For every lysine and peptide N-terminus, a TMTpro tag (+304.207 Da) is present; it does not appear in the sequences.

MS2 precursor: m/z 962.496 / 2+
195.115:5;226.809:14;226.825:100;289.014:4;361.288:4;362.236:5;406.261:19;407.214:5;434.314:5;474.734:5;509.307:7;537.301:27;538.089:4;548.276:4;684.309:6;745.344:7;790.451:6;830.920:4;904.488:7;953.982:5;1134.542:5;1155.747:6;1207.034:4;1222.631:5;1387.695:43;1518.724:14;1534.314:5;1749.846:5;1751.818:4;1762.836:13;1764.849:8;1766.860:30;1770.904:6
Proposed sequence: TMPGVNLTGNSTSGQR
ID confidence: 90%
PTMs: only the fixed ones | Formula: C72[13C]7H135N23[15N]2O28S | Monoisotopic mass: 1922.9805 Da | Intensity explained: 36% | Cleavages seen: 6 of 15 | Precursor neutral mass: 1922.977 Da
Peaks accounted for: 1387.695 [y14], 537.301 [b2], 406.261 [b1], 1518.724 [y15], 904.488 [b6], 509.307 [a2], 790.451 [b5], 1134.542 [y11], 953.982 [precursor-17^2+], 1749.846 [b15], 548.276 [y5]

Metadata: Protease for the digest: trypsin. The spectra were recorded on Orbitrap Fusion Lumos.